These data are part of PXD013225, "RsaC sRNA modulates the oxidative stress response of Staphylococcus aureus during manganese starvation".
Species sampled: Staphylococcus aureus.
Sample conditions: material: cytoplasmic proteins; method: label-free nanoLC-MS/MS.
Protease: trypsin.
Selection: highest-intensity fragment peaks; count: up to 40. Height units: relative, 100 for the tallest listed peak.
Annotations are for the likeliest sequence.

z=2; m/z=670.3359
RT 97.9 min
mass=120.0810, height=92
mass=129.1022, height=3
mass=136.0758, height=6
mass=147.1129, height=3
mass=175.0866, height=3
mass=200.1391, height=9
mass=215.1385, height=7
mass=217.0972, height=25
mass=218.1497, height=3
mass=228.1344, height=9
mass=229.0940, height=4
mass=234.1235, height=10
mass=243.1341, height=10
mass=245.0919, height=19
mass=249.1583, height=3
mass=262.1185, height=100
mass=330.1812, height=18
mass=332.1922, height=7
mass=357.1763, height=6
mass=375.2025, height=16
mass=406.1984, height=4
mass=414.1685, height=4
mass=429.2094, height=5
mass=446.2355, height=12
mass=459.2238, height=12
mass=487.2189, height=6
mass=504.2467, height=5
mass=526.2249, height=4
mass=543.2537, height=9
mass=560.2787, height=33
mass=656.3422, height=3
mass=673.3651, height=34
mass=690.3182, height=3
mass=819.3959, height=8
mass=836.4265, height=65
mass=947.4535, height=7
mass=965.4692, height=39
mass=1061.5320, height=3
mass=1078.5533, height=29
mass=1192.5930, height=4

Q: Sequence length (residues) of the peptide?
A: 11 amino acid residues.

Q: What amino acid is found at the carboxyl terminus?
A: Lysine, written K.

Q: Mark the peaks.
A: 147.1129 y1, 218.1497 y2, 332.1922 y3, 446.2355 y4, 560.2787 y5, 673.3651 y6, 836.4265 y7, 965.4692 y8, 1078.5533 y9, 1192.5930 y10, 262.1185 b2, 375.2025 b3, 504.2467 b4, 129.1022 y1-H2O, 200.1391 y2-H2O, 429.2094 y4-NH3, 543.2537 y5-NH3, 656.3422 y6-NH3, 819.3959 y7-NH3, 947.4535 y8-H2O, 1061.5320 y9-NH3, 245.0919 b2-NH3, 487.2189 b4-NH3, 234.1235 a2, 215.1385 internal LE-CO, 228.1344 internal NL, 229.0940 internal NN, 243.1341 internal LE, 357.1763 internal NLE, 406.1984 internal LEY, 120.0810 immonium F, 136.0758 immonium Y

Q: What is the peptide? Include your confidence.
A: FNLEYINNNAK, probability 0.99

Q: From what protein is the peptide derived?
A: PTS system glucose-specific EIIA component (crr, Q93P61), residues 118 to 128; the same sequence is also encoded elsewhere (other genes: 4).

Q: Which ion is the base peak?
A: For m/z 262.1185, the assignment is b2: the first 2 residues (FN), charge 1+.